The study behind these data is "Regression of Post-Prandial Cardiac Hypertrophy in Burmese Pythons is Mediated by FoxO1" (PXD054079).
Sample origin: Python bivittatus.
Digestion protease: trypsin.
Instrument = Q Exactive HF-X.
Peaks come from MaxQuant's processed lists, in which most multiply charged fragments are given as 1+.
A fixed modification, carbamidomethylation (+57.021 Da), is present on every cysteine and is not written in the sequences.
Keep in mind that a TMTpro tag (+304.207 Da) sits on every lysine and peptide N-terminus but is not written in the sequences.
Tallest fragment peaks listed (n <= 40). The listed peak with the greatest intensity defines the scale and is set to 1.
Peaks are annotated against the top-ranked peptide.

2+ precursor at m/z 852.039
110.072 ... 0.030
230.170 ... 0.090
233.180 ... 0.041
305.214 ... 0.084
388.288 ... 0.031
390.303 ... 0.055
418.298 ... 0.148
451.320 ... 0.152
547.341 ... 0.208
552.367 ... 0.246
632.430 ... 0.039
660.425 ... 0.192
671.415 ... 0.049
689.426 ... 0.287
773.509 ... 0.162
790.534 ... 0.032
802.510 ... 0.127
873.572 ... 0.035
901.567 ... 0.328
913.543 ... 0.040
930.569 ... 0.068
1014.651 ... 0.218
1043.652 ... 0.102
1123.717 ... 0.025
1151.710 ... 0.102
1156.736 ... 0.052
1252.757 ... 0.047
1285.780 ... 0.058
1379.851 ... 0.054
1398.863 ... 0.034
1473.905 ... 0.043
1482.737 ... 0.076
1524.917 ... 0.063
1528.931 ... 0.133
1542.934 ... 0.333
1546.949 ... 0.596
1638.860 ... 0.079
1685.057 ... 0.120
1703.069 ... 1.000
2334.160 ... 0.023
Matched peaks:
  110.072 immonium H
  305.214 intact tag
  390.303 a1
  418.298 b1
  451.320 y1
  547.341 b2
  552.367 y2
  632.430 a3
  660.425 b3
  671.415 y3-18
  689.426 y3
  773.509 b4
  802.510 y4
  873.572 a5
  901.567 b5
  913.543 y5-17
  930.569 y5
  1014.651 b6
  1043.652 y6
  1123.717 a7
  1151.710 b7
  1156.736 y7
  1252.757 b8
  1285.780 y8
  1703.069 prec
Best candidate: LEILQIHTK (confidence 99%)
Bonds covered: 8 of 8
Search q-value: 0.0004
Observed mass: 1702.063 Da